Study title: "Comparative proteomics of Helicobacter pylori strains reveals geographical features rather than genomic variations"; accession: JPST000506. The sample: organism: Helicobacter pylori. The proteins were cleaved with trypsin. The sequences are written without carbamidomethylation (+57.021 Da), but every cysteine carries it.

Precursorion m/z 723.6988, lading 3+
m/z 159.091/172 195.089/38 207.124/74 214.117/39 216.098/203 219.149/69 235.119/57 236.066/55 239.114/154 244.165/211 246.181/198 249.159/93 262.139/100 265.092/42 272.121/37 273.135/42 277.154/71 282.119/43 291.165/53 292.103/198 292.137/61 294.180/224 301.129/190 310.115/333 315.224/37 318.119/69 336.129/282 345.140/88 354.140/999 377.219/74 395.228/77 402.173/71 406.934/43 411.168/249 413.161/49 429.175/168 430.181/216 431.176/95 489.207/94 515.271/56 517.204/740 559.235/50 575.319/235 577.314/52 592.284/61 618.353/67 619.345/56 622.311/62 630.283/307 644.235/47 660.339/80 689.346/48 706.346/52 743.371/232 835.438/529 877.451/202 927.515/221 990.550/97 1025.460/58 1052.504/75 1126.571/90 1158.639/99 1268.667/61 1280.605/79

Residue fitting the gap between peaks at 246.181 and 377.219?
The two peaks differ by 131.038; this matches methionine (M), residue mass 131.040.

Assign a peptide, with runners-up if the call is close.
DTHYLLGTAAGPHPYPTMVK [99%]

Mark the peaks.
y2 246.181 | y3 377.219 | y5 575.319 | y7 835.438 | y10 1126.571 | b3 354.140 | b4 517.204 | b5 630.283 | b6 743.371 | b3-H2O 336.129 | a4 489.207 | internal PH-CO 207.124 | internal PH 235.119 | internal TH 239.114 | internal YL-CO 249.159 | internal HY-CO 273.135 | internal YL 277.154 | internal HY 301.129 | internal THY 402.173 | internal PHPYP 592.284